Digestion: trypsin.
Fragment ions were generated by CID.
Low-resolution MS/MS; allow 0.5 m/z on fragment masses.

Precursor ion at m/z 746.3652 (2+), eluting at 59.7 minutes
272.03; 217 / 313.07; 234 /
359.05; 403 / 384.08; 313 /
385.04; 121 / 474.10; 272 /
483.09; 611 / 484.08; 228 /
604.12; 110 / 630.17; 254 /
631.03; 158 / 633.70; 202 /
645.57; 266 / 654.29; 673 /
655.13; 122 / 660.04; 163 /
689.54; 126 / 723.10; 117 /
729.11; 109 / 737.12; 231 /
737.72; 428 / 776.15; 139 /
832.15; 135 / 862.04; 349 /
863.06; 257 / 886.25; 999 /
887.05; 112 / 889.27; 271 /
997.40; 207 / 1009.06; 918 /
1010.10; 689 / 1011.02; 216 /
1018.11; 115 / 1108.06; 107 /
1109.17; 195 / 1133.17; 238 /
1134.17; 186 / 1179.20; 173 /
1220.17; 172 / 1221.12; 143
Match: AIQAVFDSWDSPR
Chance of being right: 99%
Modified residues: none
Molecular formula: C67H98N18O21
Monoisotopic mass: 1490.7154 Da
Mass error: +0.3 ppm
Matched intensity: 53%
Backbone bonds with an ion: 9 of 12
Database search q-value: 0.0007
Measured neutral mass: 1490.716 Da
Order not fixed by the main ion series: A1-I2, D7-S8, P12-R13
Annotation: 1009.06 = y8, 1010.10 = y8 iso1, 654.29 = y11²⁺, 483.09 = b5, 359.05 = y3, 862.04 = y7, 384.08 = b4, 474.10 = y4, 630.17 = b6, 313.07 = b3, 737.12 = p-H2O²⁺, 484.08 = b5 iso1, 272.03 = y2, 660.04 = y5, 832.15 = b8, 729.11 = y6-H2O